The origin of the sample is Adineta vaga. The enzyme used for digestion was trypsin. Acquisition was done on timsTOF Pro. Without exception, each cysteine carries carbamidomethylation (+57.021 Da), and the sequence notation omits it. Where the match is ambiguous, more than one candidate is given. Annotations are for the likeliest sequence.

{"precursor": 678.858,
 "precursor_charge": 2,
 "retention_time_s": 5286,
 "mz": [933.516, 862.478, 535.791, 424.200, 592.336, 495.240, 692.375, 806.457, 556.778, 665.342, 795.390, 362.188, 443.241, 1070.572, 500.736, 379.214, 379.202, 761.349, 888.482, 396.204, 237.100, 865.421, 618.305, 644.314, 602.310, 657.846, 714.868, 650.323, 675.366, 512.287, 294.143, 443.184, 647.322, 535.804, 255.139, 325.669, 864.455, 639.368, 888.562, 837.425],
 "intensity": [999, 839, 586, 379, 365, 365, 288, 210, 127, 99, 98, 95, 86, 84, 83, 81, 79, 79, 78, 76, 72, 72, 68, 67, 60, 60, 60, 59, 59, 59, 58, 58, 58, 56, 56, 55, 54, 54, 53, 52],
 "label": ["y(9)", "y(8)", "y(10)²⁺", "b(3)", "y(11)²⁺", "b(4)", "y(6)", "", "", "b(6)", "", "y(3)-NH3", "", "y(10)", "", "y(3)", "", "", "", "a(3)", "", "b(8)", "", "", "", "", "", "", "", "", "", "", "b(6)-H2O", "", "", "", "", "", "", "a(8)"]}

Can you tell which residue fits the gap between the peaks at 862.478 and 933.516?
For a gap of 71.038, the match is alanine (A), with residue mass 71.037.

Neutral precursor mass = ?
With 1.00728 as the proton mass, (m/z − 1.00728) × 2 = 1355.701 Da.

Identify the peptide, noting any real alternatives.
[+42.0106]-MLHAGIEALFGR [0.99]

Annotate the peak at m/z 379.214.
The peak at m/z 379.214 is assigned to y(3), which represents the last 3 residues (FGR), charge 1+.